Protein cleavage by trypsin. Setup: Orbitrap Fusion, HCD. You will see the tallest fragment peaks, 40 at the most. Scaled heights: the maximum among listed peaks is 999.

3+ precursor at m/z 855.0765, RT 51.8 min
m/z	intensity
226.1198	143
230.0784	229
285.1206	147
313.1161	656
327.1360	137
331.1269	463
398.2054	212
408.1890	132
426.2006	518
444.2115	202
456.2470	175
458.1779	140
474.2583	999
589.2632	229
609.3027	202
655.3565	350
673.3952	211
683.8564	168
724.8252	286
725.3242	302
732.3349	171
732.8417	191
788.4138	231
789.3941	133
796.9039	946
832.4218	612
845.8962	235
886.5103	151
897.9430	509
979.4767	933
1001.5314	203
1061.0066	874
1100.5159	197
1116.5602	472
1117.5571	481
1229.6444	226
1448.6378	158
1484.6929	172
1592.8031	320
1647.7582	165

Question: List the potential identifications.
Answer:
1. NGGTLYYMAPEHLN[Deamidated]DVNAKPTEK (0.95)

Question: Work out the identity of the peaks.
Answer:
313.1161: b4-NH3
327.1360: internal-YY
426.2006: b5-NH3
456.2470: y4-H2O
458.1779: internal-YYM
474.2583: y4
589.2632: b6-NH3
673.3952: y6
683.8564: y12++
796.9039: y14++
832.4218: y15++
886.5103: y8
897.9430: y16++
979.4767: y17++
1001.5314: y9
1061.0066: y18++
1116.5602: y10
1117.5571: y19++
1229.6444: y11
1592.8031: y14

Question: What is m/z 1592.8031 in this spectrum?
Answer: m/z 1592.8031 is y14: the last 14 residues (PEHLNDVNAKPTEK), charge 1+.

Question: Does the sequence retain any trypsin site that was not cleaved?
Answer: Missed cleavages: none.